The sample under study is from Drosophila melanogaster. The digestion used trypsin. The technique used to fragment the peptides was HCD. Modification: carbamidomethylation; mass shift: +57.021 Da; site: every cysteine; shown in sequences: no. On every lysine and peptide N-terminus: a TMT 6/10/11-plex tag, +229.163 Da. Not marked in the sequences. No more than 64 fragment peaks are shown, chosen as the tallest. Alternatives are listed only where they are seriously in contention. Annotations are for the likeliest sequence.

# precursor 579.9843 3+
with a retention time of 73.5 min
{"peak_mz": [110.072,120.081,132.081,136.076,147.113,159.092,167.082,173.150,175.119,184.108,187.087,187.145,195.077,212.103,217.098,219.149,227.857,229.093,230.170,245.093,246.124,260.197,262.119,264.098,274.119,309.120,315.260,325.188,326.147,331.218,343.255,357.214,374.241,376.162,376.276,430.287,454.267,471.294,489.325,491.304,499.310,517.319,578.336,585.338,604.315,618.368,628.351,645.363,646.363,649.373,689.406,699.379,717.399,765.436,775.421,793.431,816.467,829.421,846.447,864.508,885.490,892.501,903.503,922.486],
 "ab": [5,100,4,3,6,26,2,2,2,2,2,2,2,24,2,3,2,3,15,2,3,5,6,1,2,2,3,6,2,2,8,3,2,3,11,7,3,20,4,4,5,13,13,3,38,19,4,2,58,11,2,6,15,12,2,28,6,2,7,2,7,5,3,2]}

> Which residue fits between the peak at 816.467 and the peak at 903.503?
Taking the difference yields 87.036, in agreement with serine (S), residue mass 87.032.

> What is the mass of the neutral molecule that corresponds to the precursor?
Neutral mass = 3 × (m/z − 1.00728) = 1736.931 Da.

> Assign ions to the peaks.
376.276 is y1 +K | 491.304 is y2 +D | 578.336 is y3 +S | 649.373 is y4 +A | 325.188 is y4^2 | 922.486 is y6 +SW | 331.218 is b1 +T | 604.315 is b4 +ASD | 717.399 is b5 +I | 816.467 is b6 +V | 903.503 is b7 +S | 885.490 is b7-18 | 689.406 is a5 | 159.092 is W immonium | 230.170 is tag ion

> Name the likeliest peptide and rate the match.
TASDIVSWASDK (secure)

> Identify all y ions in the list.
y1, y2, y3, y4 and y6.

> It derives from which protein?
Protein disulfide-isomerase A6 homolog (CaBP1, Q9V438), residues 253 to 264.